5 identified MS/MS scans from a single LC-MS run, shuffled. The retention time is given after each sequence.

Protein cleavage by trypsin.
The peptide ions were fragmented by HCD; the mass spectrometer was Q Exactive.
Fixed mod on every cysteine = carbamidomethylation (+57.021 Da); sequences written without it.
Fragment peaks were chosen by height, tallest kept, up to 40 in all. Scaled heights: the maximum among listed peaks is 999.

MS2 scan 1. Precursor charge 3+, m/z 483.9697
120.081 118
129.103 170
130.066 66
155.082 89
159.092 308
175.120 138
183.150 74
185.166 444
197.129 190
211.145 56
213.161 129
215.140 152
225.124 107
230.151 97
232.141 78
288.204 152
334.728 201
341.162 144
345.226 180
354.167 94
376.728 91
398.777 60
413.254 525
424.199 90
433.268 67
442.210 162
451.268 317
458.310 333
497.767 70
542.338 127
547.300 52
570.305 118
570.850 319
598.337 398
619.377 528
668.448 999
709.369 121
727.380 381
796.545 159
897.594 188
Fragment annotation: 175.120 (y1 +R), 232.141 (y2 +G), 345.226 (y3 +I), 458.310 (y4 +I), 668.448 (y6 +PI), 334.728 (y6^2), 796.545 (y7 +K), 398.777 (y7^2), 897.594 (y8 +T), 542.338 (y9^2 +W), 570.850 (y10^2 +G), 619.377 (y11^2 +P), 413.254 (y11^3), 213.161 (b2 +LV), 185.166 (a2), 155.082 (int. PG), 183.150 (int. PI-CO), 197.129 (int. VP), 211.145 (int. PI), 230.151 (int. TK), 341.162 (int. PGW), 442.210 (int. PGWT), 570.305 (int. PGWTK), 159.092 (immonium W)
Proposed sequence: LVPGWTKPIIIGR, 99%
tR = 62.3 min

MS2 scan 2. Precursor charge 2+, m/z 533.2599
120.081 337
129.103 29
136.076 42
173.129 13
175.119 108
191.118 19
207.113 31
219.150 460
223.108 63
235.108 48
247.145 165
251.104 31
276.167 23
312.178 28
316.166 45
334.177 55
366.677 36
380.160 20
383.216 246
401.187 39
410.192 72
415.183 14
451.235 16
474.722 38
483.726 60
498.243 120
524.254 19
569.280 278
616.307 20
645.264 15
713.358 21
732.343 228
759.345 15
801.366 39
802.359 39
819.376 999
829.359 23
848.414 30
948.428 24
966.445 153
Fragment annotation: 175.119 (y1 +R), 312.178 (y2 +H), 383.216 (y3 +A), 498.243 (y4 +D), 569.280 (y5 +A), 732.343 (y6 +Y), 366.677 (y6^2), 819.376 (y7 +S), 410.192 (y7^2), 966.445 (y8 +F), 483.726 (y8^2), 247.145 (b2 +VF), 334.177 (b3 +S), 801.366 (y7-H2O), 401.187 (y7-H2O^2), 948.428 (y8-H2O), 474.722 (y8-H2O^2), 316.166 (b3-H2O), 219.150 (a2), 524.254 (parent-H2O^2), 207.113 (int. FS-CO), 223.108 (int. SY-CO), 235.108 (int. FS), 251.104 (int. SY), 120.081 (immonium F), 136.076 (immonium Y)
Proposed sequence: VFSYADAHR, 99%
tR = 32.0 min

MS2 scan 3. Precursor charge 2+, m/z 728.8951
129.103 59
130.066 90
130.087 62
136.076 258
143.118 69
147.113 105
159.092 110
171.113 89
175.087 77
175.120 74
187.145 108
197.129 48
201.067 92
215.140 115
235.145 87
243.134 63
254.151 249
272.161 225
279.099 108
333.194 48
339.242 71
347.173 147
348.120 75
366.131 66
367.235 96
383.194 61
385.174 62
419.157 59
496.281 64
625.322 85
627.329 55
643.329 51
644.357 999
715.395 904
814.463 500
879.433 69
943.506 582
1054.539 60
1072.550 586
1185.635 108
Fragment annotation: 175.120 (y1 +R), 644.357 (y6), 715.395 (y7 +A), 814.463 (y8 +V), 943.506 (y9 +E), 1072.550 (y10 +E), 1185.635 (y11 +L), 171.113 (b2 +GL), 272.161 (b3 +T), 643.329 (b6 +LEE), 627.329 (y6-NH3), 1054.539 (y10-H2O), 254.151 (b3-H2O), 367.235 (b4-H2O), 496.281 (b5-H2O), 625.322 (b6-H2O), 143.118 (a2), 187.145 (int. LT-CO), 197.129 (int. LT-H2O), 215.140 (int. LT), 243.134 (int. LE)
Proposed sequence: GLTLEEVAPAGMLR, 99%
tR = 69.3 min

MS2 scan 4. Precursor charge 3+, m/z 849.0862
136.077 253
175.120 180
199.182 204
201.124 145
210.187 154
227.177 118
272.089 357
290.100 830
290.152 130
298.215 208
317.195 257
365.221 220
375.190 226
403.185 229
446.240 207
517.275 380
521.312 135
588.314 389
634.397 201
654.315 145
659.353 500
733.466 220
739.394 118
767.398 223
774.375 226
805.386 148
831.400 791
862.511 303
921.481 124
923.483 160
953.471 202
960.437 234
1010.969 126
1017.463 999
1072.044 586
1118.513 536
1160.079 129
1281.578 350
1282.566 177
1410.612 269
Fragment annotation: 175.120 (y1 +R), 317.195 (y3 +AA), 446.240 (y4 +E), 517.275 (y5 +A), 588.314 (y6 +A), 659.353 (y7 +A), 774.375 (y8 +D), 831.400 (y9 +G), 960.437 (y10 +E), 1017.463 (y11 +G), 1118.513 (y12 +T), 1281.578 (y13 +Y), 1410.612 (y14 +E), 1072.044 (y22^2), 290.100 (b3 +SSD), 403.185 (b4 +L), 767.398 (b8), 923.483 (b10 +GV), 272.089 (b3-H2O), 375.190 (a4), 365.221 (int. PPAV), 521.312 (int. PPAVGV), 136.077 (immonium Y)
Proposed sequence: SSDLPPAVGVLVEYTGEGDAAAEAAR, 99%
tR = 79.0 min

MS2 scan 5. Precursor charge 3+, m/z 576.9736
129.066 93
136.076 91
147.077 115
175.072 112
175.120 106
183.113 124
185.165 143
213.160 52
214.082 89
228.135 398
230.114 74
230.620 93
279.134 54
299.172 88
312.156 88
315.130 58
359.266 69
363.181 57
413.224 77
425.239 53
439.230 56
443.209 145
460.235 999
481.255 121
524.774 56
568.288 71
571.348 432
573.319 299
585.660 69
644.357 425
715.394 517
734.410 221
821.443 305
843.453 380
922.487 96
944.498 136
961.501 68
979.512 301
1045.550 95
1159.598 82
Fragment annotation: 175.120 (y1 +R), 363.181 (y3 +GM), 460.235 (y4 +P), 230.620 (y4^2), 573.319 (y5 +L), 644.357 (y6 +A), 715.394 (y7 +A), 843.453 (y8 +Q), 944.498 (y9 +T), 1045.550 (y10 +T), 1159.598 (y11 +N), 129.066 (b2 +GA), 228.135 (b3 +V), 299.172 (b4 +A), 443.209 (y4-NH3), 439.230 (b6-H2O), 230.114 (int. TQ)
Proposed sequence: GAVAGTLNTTQAALPGMR, 99%
Apparently also in the isolation window: SSGTSYPDVLK (2+), giving 175.072 (b2), 359.266 (y3), 571.348 (y5), 734.410 (y6), 821.443 (y7), 922.487 (y8), 979.512 (y9)
tR = 53.5 min